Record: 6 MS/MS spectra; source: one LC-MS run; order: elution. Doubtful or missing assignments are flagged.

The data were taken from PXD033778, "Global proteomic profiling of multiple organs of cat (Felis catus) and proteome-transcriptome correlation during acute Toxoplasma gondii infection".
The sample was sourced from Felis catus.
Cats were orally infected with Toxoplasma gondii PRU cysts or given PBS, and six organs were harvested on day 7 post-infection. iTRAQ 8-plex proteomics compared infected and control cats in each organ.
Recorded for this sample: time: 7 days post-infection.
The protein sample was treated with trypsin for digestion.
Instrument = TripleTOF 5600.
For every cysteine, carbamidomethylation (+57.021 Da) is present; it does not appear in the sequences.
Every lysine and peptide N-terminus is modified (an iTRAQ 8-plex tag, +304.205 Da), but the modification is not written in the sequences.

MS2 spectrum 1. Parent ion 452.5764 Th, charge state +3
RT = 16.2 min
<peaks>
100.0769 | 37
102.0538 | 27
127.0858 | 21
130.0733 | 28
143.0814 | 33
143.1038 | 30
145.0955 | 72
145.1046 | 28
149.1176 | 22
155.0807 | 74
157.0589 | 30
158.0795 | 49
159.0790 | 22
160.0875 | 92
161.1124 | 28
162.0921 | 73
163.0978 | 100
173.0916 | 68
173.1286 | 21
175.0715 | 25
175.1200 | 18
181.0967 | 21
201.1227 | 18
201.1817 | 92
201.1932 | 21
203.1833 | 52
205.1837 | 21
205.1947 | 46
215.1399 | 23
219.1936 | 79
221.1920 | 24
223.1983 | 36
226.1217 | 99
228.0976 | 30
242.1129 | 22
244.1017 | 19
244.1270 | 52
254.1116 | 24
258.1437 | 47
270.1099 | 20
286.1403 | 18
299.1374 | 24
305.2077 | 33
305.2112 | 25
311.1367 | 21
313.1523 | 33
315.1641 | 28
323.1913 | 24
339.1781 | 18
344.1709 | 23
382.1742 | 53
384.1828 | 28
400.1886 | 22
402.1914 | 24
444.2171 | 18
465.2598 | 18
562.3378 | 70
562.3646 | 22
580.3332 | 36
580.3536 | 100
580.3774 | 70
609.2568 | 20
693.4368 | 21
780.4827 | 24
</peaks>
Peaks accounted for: none
Rank 1: not identified

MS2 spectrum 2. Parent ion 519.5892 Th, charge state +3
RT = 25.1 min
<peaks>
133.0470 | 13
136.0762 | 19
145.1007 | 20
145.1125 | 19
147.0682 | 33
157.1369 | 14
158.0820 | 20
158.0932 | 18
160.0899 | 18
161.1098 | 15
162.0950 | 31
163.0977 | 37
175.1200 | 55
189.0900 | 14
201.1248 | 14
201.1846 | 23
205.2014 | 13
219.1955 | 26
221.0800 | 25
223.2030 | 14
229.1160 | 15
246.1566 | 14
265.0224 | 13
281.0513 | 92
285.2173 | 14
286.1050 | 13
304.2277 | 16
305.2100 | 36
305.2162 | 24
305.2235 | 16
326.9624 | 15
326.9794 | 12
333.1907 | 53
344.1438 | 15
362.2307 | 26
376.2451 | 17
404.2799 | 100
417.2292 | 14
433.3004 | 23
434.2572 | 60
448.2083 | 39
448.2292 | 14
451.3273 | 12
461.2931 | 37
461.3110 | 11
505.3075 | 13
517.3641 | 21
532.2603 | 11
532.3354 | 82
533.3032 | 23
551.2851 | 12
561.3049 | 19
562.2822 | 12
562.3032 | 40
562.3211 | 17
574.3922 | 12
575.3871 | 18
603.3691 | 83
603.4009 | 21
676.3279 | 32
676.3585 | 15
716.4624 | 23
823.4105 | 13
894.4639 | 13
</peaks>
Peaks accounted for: none
Rank 1: no confident match

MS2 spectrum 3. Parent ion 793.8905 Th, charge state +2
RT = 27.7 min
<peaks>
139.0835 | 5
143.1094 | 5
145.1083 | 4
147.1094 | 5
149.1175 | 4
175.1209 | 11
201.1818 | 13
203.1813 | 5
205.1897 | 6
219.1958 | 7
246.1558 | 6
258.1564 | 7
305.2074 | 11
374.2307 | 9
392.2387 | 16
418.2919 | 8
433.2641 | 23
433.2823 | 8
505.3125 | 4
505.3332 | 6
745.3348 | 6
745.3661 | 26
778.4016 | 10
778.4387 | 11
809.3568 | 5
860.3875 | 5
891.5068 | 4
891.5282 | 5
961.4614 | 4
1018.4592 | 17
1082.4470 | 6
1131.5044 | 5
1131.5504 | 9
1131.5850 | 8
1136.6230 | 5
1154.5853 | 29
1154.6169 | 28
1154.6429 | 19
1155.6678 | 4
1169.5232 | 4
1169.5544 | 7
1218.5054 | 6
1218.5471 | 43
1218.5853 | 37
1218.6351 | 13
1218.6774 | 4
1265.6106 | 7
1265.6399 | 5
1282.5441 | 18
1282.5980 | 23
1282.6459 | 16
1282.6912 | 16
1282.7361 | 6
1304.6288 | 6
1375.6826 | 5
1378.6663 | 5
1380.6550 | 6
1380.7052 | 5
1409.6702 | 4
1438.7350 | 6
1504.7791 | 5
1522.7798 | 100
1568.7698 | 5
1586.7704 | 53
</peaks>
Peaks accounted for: 175.1209 [y1], 809.3568 [y6], 1082.4470 [y9], 392.2387 [b1], 505.3332 [b2], 778.4387 [b5], 891.5068 [b6], 1265.6399 [b9], 258.1564 [y2-CH4SO], 745.3661 [y6-CH4SO], 1018.4592 [y9-CH4SO], 1131.5504 [y10-CH4SO]
Rank 1: SLGTDLMNEM(ox)R
ID confidence: medium, 80%
Not ruled out: SLGTDLM(ox)NEMR - very low, 10%
The doubt is over which residue is modified.

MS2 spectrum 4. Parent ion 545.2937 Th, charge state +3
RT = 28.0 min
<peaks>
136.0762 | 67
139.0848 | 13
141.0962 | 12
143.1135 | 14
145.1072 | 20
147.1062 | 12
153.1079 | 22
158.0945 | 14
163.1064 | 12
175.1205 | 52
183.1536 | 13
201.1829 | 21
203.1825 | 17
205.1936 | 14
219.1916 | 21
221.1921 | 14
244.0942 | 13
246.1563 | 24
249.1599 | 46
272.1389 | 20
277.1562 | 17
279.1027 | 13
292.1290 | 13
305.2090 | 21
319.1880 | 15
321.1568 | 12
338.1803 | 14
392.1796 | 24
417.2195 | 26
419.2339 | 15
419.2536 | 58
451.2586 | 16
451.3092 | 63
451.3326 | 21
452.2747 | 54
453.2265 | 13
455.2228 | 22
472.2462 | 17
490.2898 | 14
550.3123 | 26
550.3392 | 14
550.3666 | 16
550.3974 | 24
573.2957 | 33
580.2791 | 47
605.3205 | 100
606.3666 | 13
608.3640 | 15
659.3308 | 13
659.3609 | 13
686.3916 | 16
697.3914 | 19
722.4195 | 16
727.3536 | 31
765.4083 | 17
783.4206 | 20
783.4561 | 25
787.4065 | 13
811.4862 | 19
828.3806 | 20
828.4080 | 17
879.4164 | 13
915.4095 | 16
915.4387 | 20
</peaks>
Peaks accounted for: 175.1205 [y1], 246.1563 [y2], 472.2462 [y4], 573.2957 [y5], 686.3916 [y6], 783.4206 [y7], 452.2747 [b1], 608.3640 [b3], 722.4195 [b4], 158.0945 [y1-NH3], 455.2228 [y4-NH3], 765.4083 [y7-H2O], 305.2090 [cleaved tag]
Rank 1: FVGNEPLTPEAR
ID confidence: high, 99%
Theoretical neutral mass: 1632.8778 Da

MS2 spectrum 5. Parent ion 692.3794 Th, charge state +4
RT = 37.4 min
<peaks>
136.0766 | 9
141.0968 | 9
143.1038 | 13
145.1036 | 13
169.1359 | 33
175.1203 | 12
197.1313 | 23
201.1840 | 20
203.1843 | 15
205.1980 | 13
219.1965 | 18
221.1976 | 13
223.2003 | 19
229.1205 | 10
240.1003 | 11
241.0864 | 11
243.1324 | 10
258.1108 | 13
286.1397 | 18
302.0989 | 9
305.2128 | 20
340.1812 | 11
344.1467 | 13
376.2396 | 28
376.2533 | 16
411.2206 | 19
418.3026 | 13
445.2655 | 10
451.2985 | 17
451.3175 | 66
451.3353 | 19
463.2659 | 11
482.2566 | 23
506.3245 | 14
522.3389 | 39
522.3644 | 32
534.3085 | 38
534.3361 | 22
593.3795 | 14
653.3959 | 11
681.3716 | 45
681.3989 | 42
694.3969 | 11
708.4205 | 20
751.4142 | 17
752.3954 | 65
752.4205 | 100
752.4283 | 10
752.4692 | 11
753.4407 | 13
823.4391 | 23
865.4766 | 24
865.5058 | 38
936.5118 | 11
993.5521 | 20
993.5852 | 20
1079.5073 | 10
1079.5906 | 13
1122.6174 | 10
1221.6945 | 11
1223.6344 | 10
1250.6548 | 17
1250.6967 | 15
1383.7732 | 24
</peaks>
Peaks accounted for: 451.3175 [y1], 522.3644 [y2], 708.4205 [y4], 823.4391 [y5], 936.5118 [y6], 376.2533 [b1], 534.3085 [b3], 681.3989 [b4], 752.4283 [b5], 865.5058 [b6], 993.5521 [b7], 1122.6174 [b8], 1250.6548 [b9], 445.2655 [b2-H2O], 506.3245 [a3], 653.3959 [a4], 302.0989 [DDA internal], 344.1467 [IDD internal], 305.2128 [cleaved tag]
Rank 1: ASAFALQEQPVVNAVIDDAAK as its M+1 isotope
ID confidence: fairly high, 90%
Theoretical neutral mass: 2764.5221 Da

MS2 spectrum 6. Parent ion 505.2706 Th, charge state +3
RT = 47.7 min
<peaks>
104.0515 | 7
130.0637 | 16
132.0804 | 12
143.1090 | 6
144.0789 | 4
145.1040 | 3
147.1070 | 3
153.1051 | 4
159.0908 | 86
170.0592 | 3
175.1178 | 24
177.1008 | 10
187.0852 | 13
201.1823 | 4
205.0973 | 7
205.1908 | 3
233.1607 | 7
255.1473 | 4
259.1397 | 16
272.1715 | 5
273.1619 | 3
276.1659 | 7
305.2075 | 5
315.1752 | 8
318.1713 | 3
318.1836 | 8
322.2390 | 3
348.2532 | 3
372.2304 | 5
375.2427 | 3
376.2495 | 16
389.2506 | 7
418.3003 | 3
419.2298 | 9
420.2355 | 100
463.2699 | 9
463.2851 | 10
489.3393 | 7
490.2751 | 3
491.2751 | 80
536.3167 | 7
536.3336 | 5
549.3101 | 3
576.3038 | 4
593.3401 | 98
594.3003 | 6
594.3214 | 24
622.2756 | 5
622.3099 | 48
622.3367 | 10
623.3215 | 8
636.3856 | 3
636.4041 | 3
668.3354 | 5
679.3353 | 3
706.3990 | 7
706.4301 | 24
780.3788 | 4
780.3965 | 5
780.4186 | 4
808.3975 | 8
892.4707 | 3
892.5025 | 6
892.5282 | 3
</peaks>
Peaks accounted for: 175.1178 [y1], 276.1659 [y2], 389.2506 [y3], 536.3167 [y4], 593.3401 [y5], 706.4301 [y6], 892.5025 [y7], 420.2355 [b1], 491.2751 [b2], 622.3099 [b3], 808.3975 [b4], 259.1397 [y2-NH3], 576.3038 [y5-NH3], 463.2851 [a2], 594.3214 [a3], 780.3965 [a4], 177.1008 [GF-CO internal], 205.0973 [GF internal], 419.2298 [GFIT internal], 104.0515 [Imm-M], 159.0908 [Imm-W]
Rank 1: DAMWIGFITR
ID confidence: high, 99%
Theoretical neutral mass: 1512.8066 Da